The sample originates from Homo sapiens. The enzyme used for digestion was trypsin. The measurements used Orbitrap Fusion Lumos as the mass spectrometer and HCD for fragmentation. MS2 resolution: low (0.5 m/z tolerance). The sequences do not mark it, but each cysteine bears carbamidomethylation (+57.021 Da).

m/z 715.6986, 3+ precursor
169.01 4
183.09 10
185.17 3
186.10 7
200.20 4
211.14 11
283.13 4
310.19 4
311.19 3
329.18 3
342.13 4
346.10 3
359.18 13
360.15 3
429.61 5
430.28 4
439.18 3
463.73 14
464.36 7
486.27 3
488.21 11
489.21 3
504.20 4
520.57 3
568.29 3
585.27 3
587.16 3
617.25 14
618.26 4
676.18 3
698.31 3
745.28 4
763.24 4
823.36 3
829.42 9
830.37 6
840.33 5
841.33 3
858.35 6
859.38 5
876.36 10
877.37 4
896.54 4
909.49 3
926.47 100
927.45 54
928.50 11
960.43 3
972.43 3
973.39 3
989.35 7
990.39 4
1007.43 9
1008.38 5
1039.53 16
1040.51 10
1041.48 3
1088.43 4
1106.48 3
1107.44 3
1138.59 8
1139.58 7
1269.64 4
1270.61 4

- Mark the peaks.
  926.47,y8
927.45,y8 iso1
1039.53,y9
617.25,y5
463.73,y8^2+
359.18,y3
488.21,y4
1040.51,y9 iso1
876.36,b9
1007.43,b10
829.42,y7
1138.59,y10
989.35,b10-H2O
1139.58,y10 iso1
186.10,b2
858.35,b9-H2O
830.37,y7 iso1
1008.38,b10 iso1
745.28,b8-H2O
877.37,b9 iso1
1088.43,b11-H2O
504.20,b5
1269.64,y11
1270.61,y11 iso1
342.13,y3-NH3
618.26,y5 iso1
763.24,b8
169.01,b2-NH3
1106.48,b11
698.31,y6-H2O
360.15,y3 iso1
346.10,b3
909.49,y8-NH3
1107.44,b11 iso1
489.21,y4 iso1
676.18,b7
587.16,b6-H2O

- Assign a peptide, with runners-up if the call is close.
  1. GQCSATASLMVLPLVEEPSR, probability 0.99

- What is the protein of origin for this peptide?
  Titin (TTN, Q8WZ42), residues 34140 to 34159.

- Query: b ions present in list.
  b2, b3, b5, b7, b8, b9, b10 and b11.